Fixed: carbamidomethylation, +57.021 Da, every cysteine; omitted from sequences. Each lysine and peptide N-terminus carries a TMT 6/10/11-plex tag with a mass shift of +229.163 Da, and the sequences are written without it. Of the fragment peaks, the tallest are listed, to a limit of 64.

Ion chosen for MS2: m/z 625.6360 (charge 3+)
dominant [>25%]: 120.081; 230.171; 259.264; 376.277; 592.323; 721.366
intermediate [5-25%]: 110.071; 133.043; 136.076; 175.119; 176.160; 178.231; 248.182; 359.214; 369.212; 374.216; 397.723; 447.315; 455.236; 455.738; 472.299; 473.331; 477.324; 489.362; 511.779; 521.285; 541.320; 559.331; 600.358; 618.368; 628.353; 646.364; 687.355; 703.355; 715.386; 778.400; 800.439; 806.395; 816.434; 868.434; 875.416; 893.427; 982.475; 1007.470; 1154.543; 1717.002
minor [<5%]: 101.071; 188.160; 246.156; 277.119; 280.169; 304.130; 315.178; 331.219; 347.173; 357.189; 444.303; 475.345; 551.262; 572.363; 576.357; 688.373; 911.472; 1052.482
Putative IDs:
* EISSCSNFEAFQAR (prob. 99%)
Mods: only the fixed ones | Theoretical neutral mass: 1873.8832 Da | Mass error: +1.6 ppm | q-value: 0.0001 | Source protein: Serine--tRNA ligase (serS, P37464) | Protein positions: 349-362 | Precursor neutral mass: 1873.886 Da
Annotation: y5 at 592.323 | cleaved tag at 230.171 | imm. F at 120.081 | y6 at 721.366 | b2 at 472.299 | b4 at 646.364 | b3 at 559.331 | b1 at 359.214 | y4 at 521.285 | b7 at 1007.470 | y7 at 868.434 | b4-H2O at 628.353 | b5 at 806.395 | y1 at 175.119 | b3-H2O at 541.320 | imm. C(cam) at 133.043 | a5 at 778.400 | b6-H2O at 875.416 | b6 at 893.427 | y6-H2O at 703.355 | a4 at 618.368 | y3 at 374.216 | b8 at 1154.543 | y8 at 982.475 | y9-NH3 at 1052.482 | a1 at 331.219 | y3-NH3 at 357.189 | imm. Q at 101.071 | y2 at 246.156 | internal FE at 277.119 | internal AFQ at 347.173 | a2 at 444.303

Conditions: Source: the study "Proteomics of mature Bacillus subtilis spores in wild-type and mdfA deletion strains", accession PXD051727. The biological material was derived from Bacillus subtilis PY79. Recorded for this sample: strain: PY79; material: mature spores; extract: high pH reversed-phase peptide fraction; fraction: 3. Enzymatic digestion was performed using trypsin. Recorded on Orbitrap Fusion.